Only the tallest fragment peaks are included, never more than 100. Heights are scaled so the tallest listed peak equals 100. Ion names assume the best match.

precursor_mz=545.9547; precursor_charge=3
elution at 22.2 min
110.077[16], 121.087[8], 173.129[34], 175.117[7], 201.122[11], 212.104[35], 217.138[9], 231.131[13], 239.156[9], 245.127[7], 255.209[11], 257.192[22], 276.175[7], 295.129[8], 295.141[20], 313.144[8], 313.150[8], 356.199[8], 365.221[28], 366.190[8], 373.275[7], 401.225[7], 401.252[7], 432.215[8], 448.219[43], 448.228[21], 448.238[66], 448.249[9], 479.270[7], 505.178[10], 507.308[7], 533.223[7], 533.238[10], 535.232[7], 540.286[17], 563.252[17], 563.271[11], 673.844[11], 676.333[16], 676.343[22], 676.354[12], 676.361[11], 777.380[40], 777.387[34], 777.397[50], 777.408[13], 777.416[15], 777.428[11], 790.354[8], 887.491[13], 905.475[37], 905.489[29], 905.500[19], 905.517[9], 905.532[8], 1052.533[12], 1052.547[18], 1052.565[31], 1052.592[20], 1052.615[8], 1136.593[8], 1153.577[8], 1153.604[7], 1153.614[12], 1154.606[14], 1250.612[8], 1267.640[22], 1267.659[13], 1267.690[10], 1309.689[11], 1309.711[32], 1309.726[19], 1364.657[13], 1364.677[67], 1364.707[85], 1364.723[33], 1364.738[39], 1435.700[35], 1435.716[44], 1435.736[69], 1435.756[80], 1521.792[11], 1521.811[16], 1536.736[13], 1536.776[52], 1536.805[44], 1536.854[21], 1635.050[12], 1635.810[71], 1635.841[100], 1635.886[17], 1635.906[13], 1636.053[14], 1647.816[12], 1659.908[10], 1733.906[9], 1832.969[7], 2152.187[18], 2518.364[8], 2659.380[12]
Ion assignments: y1 at 175.117 | y3 at 448.228 | y4 at 563.252 | y5 at 676.343 | y6 at 777.387 | y7 at 905.489 | y8 at 1052.547 | y9 at 1153.604 | y10 at 1267.640 | y11 at 1364.707 | y12 at 1435.736 | y13 at 1536.776 | b2 at 201.122 | y7-18 at 887.491 | y9-17 at 1136.593 | y10-17 at 1250.612 | y11-18^2 at 673.844 | a2 at 173.129 | parent-17^3 at 540.286 | parent at 1635.841 | PNT-18 internal at 295.141 | PNT internal at 313.150
Ranked matches:
* VTAPNTFKTLDSWR	firm, 99%
Mods: none
Chemical formula: C74H114N20O22
Theoretical neutral mass: 1634.8417 Da
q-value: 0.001
Source protein: Ras-related protein Rab-7a (RAB7A, P51149)
Location: 90-103
Taxon: Homo sapiens
Observed mass: 1634.842 Da
Residues whose order the peaks leave open: S12-W13

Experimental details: Sample: Homo sapiens. Which protease was used? None; the peptides were measured undigested. Measured on TripleTOF 5600.